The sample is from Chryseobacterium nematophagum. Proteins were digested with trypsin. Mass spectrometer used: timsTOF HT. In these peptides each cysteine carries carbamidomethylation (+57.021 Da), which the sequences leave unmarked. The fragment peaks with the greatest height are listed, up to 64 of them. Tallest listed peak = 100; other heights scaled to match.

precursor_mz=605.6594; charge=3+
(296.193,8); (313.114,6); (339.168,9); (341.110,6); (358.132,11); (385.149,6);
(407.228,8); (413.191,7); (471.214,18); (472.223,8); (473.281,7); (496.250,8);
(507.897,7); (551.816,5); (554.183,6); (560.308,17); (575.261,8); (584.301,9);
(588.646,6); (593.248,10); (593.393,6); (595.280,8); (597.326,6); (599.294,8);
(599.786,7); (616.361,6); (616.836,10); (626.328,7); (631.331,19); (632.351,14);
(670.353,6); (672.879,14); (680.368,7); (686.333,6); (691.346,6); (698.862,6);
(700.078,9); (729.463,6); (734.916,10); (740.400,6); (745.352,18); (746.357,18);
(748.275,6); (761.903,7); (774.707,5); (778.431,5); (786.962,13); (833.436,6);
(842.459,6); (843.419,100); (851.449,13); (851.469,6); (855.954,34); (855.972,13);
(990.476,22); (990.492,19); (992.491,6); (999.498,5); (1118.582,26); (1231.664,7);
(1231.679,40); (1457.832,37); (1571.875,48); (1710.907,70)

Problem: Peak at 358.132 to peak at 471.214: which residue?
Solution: The gap amounts to 113.082; the matching residue is leucine or isoleucine (L/I) at residue mass 113.084.

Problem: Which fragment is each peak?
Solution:
m/z 341.110: b3-NH3
m/z 358.132: b3
m/z 471.214: b4
m/z 560.308: y5
m/z 584.301: b5
m/z 631.331: y6
m/z 672.879: y12²⁺
m/z 680.368: b6-NH3
m/z 746.357: y7
m/z 842.459: y15-NH3²⁺
m/z 843.419: y8
m/z 990.492: y9
m/z 1118.582: y10
m/z 1231.664: y11
m/z 1457.832: y13
m/z 1571.875: y14

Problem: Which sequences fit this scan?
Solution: NENLIIKFPDAEGNIK (99%)

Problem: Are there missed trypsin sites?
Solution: The sequence shows 1: after K7.

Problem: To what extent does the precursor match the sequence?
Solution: By calculation the m/z is 605.6597, which means an error of -0.6 ppm.